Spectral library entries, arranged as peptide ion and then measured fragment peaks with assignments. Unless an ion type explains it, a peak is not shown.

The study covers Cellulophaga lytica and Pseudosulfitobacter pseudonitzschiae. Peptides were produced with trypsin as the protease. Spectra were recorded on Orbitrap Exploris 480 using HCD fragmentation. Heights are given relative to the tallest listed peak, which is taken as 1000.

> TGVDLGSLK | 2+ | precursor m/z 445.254
1. 632.361; 1000 y6
2. 788.452; 621 y8
3. 731.430; 411 y7
4. 517.334; 376 y5
5. 159.076; 373 b2
6. 404.251; 236 y4
7. 129.102; 221 y1-H2O
8. 131.081; 211 a2
9. 373.172; 111 b4
10. 147.113; 91 y1
11. 258.145; 81 b3
12. 260.197; 79 y2
13. 355.161; 72 b4-H2O
14. 347.229; 71 y3
15. 436.249; 69 precursor-H2O++
16. 614.351; 59 y6-H2O
17. 468.245; 46 b5-H2O
18. 130.087; 41 y1-NH3
19. 240.134; 39 b3-H2O
20. 272.125; 36 internal GVD
21. 157.097; 35 internal GV
22. 215.103; 33 internal VD
23. 201.124; 28 internal SL
24. 386.241; 27 y4-H2O
25. 229.119; 27 internal DL
26. 486.255; 24 b5
27. 458.262; 24 a5
28. 173.129; 23 internal SL-CO
29. 187.108; 22 internal VD-CO
30. 366.221; 21 y7++
31. 713.422; 20 y7-H2O
32. 286.140; 19 internal DLG
33. 242.187; 19 y2-H2O
34. 499.326; 18 y5-H2O
35. 770.442; 17 y8-H2O
36. 612.296; 12 b7-H2O
37. 385.212; 11 internal GVDL
38. 141.065; 11 b2-H2O
39. 230.149; 11 a3
ID confidence: high